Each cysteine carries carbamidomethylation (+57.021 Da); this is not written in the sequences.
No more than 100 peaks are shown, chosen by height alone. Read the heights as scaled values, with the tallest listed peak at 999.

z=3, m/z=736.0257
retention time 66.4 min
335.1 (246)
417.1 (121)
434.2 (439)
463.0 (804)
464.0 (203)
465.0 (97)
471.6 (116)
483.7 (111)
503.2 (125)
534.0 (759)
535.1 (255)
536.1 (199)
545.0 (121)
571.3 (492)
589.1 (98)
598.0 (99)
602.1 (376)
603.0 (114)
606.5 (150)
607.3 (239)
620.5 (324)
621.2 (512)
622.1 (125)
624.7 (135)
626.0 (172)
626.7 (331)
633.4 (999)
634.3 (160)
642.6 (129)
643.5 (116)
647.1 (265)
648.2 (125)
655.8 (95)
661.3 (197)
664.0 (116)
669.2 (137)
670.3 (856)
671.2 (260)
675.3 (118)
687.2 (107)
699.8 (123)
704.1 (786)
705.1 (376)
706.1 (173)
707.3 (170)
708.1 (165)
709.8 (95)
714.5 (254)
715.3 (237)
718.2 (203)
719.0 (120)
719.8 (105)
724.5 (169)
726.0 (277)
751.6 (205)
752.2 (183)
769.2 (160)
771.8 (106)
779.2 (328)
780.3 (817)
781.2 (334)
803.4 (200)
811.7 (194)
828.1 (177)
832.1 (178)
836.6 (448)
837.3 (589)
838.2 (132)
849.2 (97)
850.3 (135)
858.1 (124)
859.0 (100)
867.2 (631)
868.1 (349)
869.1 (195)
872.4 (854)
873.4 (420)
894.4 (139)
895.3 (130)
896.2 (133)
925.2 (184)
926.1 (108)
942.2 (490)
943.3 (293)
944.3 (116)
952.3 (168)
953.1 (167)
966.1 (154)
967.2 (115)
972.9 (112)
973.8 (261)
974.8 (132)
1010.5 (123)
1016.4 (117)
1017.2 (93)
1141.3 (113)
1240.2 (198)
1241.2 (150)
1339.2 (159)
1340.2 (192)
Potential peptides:
  FIASSYGTGENIVYGLAQCR, probability 99%
PTMs: only the fixed ones
Theoretical neutral mass: 2205.0525 Da
Matched intensity: 41%
Backbone bonds with an ion: 9 of 19
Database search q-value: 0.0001
Precursor neutral mass: 2205.055 Da
Peak annotations: y2 or b6++ at 335.1; y7++ at 434.2; y3 at 463.0; y3 isotope at 464.0; y8++ at 483.7; y4 at 534.0; y4 isotope at 535.1; b12++ at 621.2; y5 at 647.1; y5 isotope at 648.2; b6 at 669.2; b13++ at 670.3; y6-NH3 at 687.2; y6 at 704.1; y6 isotope at 705.1; b14++ at 751.6; y14++ at 769.2; b15++ at 780.3; b16++ at 837.3; y7-H2O at 849.2; y7 at 867.2; y7 isotope at 868.1; b17++ at 872.4; y16++ at 894.4; b19++ at 1016.4

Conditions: The peptides come from proteins digested with trypsin. Fragmentation used: CID. Fragment m/z values are accurate only to about 0.5.